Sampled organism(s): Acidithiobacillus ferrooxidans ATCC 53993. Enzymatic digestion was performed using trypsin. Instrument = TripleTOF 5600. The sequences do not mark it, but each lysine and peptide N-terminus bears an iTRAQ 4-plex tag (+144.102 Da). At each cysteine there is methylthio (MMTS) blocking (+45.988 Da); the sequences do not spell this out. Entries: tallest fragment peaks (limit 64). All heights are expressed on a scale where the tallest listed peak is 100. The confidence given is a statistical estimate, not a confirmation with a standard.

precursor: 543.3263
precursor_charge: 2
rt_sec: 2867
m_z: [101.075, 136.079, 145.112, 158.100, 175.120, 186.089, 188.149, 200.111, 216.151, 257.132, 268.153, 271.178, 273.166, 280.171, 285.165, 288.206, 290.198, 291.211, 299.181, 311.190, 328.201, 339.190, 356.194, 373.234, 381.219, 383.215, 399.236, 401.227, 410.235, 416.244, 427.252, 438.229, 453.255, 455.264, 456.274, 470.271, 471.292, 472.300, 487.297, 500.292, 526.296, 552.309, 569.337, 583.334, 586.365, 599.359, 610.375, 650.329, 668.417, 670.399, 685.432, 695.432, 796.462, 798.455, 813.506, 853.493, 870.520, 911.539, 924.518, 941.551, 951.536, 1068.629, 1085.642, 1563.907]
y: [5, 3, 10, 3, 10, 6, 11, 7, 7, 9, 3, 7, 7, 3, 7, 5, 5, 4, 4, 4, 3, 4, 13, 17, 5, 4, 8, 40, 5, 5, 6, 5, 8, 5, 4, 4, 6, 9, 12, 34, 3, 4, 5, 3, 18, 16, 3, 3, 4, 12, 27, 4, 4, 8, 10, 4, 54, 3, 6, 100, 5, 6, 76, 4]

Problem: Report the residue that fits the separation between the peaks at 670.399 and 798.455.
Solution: For a gap of 128.056, the match is glutamine (Q), with residue mass 128.059.

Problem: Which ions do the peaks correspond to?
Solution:
* 175.120 = y1
* 288.206 = y2
* 487.297 = y4
* 586.365 = y5
* 685.432 = y6
* 813.506 = y7
* 870.520 = y8
* 216.151 = b1
* 273.166 = b2
* 401.227 = b3
* 500.292 = b4
* 599.359 = b5
* 670.399 = b6
* 798.455 = b7
* 911.539 = b8
* 271.178 = y2-17
* 399.236 = y3-17
* 470.271 = y4-17
* 569.337 = y5-17
* 668.417 = y6-17
* 796.462 = y7-17
* 853.493 = y8-17
* 427.252 = y8-17^2
* 383.215 = b3-18
* 188.149 = a1
* 373.234 = a3
* 472.300 = a4

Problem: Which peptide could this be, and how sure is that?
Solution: AGQVVAQIR
Est. probability: 99%

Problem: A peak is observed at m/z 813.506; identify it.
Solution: You are looking at y7 at m/z 813.506, which corresponds to the last 7 residues (QVVAQIR), charge 1+.

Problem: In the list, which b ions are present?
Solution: b1, b2, b3, b4, b5, b6, b7 and b8.

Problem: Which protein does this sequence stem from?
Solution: serine-type D-Ala-D-Ala carboxypeptidase (DN052_10900, A0A2W1K3A4), residues 291 to 299.

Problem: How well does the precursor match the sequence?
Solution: Taking 543.3310 as the calculated m/z, the error equals -8.7 ppm.